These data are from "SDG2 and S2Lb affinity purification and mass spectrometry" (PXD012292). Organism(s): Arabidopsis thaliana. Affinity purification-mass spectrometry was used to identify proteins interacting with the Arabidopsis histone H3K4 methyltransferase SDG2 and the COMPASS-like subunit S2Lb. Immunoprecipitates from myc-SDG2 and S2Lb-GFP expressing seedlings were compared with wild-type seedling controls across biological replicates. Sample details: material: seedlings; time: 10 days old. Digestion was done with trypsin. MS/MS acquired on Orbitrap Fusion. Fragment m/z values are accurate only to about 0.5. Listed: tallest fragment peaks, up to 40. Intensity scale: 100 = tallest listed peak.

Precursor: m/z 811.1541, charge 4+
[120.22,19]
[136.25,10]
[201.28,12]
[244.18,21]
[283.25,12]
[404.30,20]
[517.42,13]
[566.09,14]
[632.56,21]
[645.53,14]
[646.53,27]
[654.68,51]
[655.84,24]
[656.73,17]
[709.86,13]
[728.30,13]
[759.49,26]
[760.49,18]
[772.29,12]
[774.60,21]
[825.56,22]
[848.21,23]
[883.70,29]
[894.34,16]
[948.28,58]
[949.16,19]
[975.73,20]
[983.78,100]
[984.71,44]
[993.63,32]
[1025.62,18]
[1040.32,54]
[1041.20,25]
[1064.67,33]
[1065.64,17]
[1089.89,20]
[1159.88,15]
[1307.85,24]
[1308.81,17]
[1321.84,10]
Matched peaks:
120.22 → immonium F
136.25 → immonium Y
244.18 → y2
404.30 → y3
517.42 → y4
566.09 → b14(3+)
632.56 → b16(3+)
646.53 → y5
709.86 → b12(2+)
759.49 → y6
774.60 → y14(2+) or b13(2+)
825.56 → b7-NH3
848.21 → y15(2+) or b14(2+)
883.70 → b15(2+)
948.28 → b16(2+)
983.78 → b17(2+)
993.63 → y8
1040.32 → b18(2+)
1064.67 → y9
1065.64 → y9 13C
1089.89 → b19(2+)
1159.88 → b21-H2O(2+)
1321.84 → b11
Matches:
1) QVNIYSHHINDPEFAEALVASFLEIC(+57.02)PK, almost certain
Theoretical neutral mass: 3240.5914 Da | Precursor error: -1.3 ppm | Cleavages seen: 14 of 27 | Order not fixed by the main ion series: Q1-D11, E13-F14, S21-F22, P27-K28